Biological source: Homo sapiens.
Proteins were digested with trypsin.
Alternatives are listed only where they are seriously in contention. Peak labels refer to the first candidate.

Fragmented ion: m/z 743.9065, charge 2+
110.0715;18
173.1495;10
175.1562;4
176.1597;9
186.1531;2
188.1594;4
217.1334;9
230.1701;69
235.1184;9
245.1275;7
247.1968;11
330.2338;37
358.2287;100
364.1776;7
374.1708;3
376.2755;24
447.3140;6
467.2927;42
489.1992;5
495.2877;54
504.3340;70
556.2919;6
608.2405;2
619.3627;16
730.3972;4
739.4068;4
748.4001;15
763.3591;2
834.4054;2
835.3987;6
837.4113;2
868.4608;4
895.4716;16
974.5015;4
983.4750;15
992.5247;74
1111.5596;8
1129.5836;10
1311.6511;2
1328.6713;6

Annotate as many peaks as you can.
376.28 y1 +K[TMT6plex], 447.31 y2 +A, 504.33 y3 +G, 619.36 y4 +D, 748.40 y5 +E, 895.47 y6 +F, 992.52 y7 +P, 1129.58 y8 +H, 358.23 b1 +[TMT6plex]-Q, 495.29 b2 +H, 739.41 b4 +PF, 983.48 b6 +ED, 730.40 y5-H2O, 556.29 y8-H2O++, 330.23 a1, 467.29 a2, 217.13 internal-PF-CO, 235.12 internal-HP, 245.13 internal-PF, 374.17 internal-PFE, 489.20 internal-PFED, 110.07 imm(H), 230.17 tag ion

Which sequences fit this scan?
* [TMT6plex]-QHPFEDGAK[TMT6plex], confident, 99%

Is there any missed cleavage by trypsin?
None were missed.

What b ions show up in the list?
b1, b2, b4 and b6.

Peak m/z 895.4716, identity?
Identity of m/z 895.4716: y6 - the last 6 residues (FEDGAK), charge 1+.

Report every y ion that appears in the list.
y1, y2, y3, y4, y5, y6, y7 and y8.